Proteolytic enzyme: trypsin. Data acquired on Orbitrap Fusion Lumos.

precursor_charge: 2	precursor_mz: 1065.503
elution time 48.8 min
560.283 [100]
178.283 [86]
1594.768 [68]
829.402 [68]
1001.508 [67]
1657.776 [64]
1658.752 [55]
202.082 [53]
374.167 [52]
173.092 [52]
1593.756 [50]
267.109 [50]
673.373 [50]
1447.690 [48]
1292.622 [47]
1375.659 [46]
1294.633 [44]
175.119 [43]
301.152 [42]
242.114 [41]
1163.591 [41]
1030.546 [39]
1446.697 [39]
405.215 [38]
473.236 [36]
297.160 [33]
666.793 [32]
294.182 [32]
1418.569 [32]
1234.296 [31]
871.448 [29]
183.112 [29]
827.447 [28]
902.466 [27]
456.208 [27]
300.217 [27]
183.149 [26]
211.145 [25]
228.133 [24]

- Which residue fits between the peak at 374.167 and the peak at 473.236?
  Spacing 99.069 -> valine (V), residue mass 99.068.

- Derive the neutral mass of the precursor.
  2128.991 Da, obtained as 2 × (m/z − 1.00728).

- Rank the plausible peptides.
  1) ATSNVFAM(+15.99)FDQTQIHEFK: 99%

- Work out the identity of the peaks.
  294.182,y2
560.283,y4
673.373,y5
902.466,y7
1030.546,y8
1292.622,y10
1657.776,y13
829.402,y13²⁺
173.092,b2
374.167,b4
473.236,b5
405.215,y3-H2O
1375.659,y11-CH4SO
1446.697,y12-CH4SO
242.114,b3-H2O
456.208,b5-NH3
301.152,internal SNV
1447.690,y12-CH4SO M+1

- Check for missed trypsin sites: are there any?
  Missed cleavages: none.

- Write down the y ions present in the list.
  y2, y4, y5, y7, y8, y10 and y13.

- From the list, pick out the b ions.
  b2, b4 and b5.

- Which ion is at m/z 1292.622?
  m/z 1292.622, ion y10, the last 10 residues (FDQTQIHEFK), charge 1+.